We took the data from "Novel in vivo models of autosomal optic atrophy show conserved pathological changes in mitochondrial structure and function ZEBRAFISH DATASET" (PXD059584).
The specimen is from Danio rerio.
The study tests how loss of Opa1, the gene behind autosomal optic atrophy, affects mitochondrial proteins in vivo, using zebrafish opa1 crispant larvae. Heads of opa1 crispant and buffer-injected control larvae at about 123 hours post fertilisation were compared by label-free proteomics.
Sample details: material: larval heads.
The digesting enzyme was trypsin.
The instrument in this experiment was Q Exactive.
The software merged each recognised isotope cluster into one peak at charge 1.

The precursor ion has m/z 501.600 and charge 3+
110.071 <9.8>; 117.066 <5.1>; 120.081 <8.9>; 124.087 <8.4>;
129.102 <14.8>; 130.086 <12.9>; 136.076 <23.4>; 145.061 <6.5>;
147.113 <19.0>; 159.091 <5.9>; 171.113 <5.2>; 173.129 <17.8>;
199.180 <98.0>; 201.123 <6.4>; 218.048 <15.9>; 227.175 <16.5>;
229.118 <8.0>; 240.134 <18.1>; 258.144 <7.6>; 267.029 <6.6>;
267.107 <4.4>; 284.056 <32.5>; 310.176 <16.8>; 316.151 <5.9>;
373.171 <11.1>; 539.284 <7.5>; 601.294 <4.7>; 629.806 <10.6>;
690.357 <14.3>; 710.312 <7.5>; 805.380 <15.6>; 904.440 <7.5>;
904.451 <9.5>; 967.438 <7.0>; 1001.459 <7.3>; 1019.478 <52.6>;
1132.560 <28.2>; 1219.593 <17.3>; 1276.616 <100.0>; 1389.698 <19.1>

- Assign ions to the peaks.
  y1+: 147.113
y2+: 310.176
y4+: 539.284
y7+: 904.451
y8+: 1019.478
y9+: 1132.560
y10+: 1219.593
y11+: 1276.616
y12+: 1389.698
b2+: 227.175
y1-H2O+: 129.102
y1-NH3+: 130.086
y8-H2O+: 1001.459
y10-H2O++: 601.294
y11-H2O++: 629.806
a2+: 199.180
internal GS-CO: 117.066
internal GS: 145.061
internal LG: 171.113
internal SL-CO: 173.129
internal SL: 201.123
internal LD: 229.118
internal LGS-H2O: 240.134
internal LGS: 258.144
internal SLD: 316.151
internal GSLD: 373.171
Imm-H: 110.071
Imm-Y: 136.076

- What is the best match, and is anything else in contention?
  LLGSLDIDHTQYK
Est. probability: 99%

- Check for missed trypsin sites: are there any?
  The peptide contains none.

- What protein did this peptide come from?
  Atrial myosin heavy chain (myh6, Q6YJK1), residues 745 to 757; it is shared, with other genes numbering 1.

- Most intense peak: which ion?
  The m/z 1276.616 peak is y11+, meaning the last 11 residues (GSLDIDHTQYK), charge 1+.

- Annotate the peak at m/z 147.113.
  m/z 147.113 represents y1+, namely the last residue (K), charge 1+.